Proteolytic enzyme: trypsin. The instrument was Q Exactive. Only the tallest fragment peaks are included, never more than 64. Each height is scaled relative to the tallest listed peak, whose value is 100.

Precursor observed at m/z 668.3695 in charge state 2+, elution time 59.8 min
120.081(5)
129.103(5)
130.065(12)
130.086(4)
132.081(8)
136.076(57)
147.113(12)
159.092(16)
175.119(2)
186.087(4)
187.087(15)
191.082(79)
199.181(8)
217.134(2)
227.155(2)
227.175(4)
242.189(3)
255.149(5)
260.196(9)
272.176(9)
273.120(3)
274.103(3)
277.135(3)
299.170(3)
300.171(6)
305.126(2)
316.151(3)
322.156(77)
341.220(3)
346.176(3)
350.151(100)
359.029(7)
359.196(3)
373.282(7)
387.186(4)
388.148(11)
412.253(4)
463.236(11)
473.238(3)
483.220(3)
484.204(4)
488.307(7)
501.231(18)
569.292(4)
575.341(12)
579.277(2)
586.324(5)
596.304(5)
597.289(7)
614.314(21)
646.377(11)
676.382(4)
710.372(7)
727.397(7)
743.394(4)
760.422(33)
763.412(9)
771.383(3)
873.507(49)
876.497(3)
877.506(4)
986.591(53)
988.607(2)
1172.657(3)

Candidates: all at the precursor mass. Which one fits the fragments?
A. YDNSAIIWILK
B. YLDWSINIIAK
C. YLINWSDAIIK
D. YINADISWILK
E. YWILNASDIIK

The answer is E. For the b and y ions, the match counts are 4 for A, 2 for B, 5 for C, 4 for D and 11 for E.

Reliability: secure
Annotated peaks: 129.103 y1-H2O; 130.086 y1-NH3; 136.076 Imm-Y; 147.113 y1; 159.092 Imm-W; 186.087 internal-NA; 199.181 internal-IL-CO; 227.175 internal-IL; 242.189 y2-H2O; 260.196 y2; 272.176 internal-WI-CO; 273.120 internal-NAS; 274.103 internal-ASD; 299.170 internal-LNA; 300.171 internal-WI; 316.151 internal-SDI; 322.156 a2; 341.220 internal-ILN; 350.151 b2; 373.282 y3; 387.186 internal-ASDI; 388.148 internal-NASD; 463.236 b3; 488.307 y4; 575.341 y5; 646.377 y6; 743.394 b6-H2O; 760.422 y7; 873.507 y8; 986.591 y9